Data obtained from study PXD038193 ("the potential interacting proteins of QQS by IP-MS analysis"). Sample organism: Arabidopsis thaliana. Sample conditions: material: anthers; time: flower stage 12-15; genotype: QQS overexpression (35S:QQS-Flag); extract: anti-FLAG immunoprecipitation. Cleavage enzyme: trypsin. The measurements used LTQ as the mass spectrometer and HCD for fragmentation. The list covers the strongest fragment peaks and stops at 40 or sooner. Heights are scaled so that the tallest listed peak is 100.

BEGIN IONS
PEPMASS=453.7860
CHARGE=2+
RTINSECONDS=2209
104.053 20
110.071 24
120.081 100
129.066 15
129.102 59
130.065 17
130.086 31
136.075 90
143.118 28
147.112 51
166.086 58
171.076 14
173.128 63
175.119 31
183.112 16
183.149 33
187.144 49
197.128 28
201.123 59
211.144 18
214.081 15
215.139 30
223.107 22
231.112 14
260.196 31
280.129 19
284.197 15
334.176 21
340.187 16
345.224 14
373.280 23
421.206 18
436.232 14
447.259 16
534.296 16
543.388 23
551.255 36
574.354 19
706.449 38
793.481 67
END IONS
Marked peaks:
147.112: y1 +K
260.196: y2 +I
373.280: y3 +L
543.388: y5 +GI
706.449: y6 +Y
793.481: y7 +S
201.123: b2 +IS
421.206: b4 +YG
534.296: b5 +I
129.102: y1-H2O
130.086: y1-NH3
183.112: b2-H2O
173.128: a2
284.197: internal GIL
334.176: internal YGI
447.259: internal YGIL
136.075: Imm-Y
Proposed peptides: {"ISYGILIK": 0.99}
Calculated mass: 905.5586 Da | Mass error: -1.3 ppm | Explained intensity: 50% | Bond coverage: 7 of 7 | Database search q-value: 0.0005 | Measured neutral mass: 905.557 Da | Order taken from the database: none